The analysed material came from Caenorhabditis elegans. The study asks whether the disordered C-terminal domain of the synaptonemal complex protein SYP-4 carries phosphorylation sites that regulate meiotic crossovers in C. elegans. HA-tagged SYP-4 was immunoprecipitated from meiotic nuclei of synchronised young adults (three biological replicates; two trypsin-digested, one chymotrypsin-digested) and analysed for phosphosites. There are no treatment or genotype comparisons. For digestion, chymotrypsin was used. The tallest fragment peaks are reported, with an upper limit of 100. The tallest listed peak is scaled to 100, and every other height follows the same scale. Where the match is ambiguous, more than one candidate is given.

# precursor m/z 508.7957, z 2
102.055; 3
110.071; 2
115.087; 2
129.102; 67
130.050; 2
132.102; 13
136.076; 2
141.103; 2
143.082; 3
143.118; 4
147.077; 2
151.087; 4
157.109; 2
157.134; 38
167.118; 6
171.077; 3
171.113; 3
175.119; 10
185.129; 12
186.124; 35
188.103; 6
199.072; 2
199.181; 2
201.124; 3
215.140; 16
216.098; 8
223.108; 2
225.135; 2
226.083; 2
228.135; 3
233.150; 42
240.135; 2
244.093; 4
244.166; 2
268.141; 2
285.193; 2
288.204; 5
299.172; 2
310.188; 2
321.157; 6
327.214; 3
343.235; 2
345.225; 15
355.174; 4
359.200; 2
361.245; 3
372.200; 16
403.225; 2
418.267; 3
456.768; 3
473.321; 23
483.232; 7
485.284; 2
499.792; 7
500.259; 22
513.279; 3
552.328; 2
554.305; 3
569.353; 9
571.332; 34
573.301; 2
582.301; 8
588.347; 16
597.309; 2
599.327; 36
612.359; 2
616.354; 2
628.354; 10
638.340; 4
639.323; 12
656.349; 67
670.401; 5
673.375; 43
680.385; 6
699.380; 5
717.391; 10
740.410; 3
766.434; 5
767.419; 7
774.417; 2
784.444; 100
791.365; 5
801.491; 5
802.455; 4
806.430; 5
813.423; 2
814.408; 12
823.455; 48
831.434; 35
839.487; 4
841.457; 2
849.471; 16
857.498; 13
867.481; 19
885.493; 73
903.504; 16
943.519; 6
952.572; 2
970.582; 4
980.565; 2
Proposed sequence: NTRQVGKTL 99%
Modified residues: none; Theoretical neutral mass: 1015.5774 Da; Mass error: -0.6 ppm; Share of listed intensity explained: 53%; Protein match: Small ribosomal subunit protein eS1 (rps-3A, P48154)
Ion assignments: 132.10 y1+; 186.12 GK internal; 188.10 a2+; 199.07 b2-NH3+; 201.12 y4-NH3++; 215.14 y2-H2O+; 216.10 b2+; 228.14 QV internal; 233.15 y2+; 285.19 VGK internal; 343.24 y3-H2O+; 355.17 b3-NH3+; 361.25 y3+; 372.20 b3+; 418.27 y4+; 483.23 b4-NH3+; 485.28 TRQV internal; 499.79 prec-H2O++; 500.26 b4+; 571.33 a5+; 582.30 b5-NH3+; 599.33 b5+; 628.35 a6+; 638.34 b6-H2O+; 639.32 b6-NH3+; 656.35 b6+; 766.43 b7-H2O+; 767.42 b7-NH3+; 784.44 b7+; 801.49 y7+; 857.50 a8+; 867.48 b8-H2O+; 885.49 b8+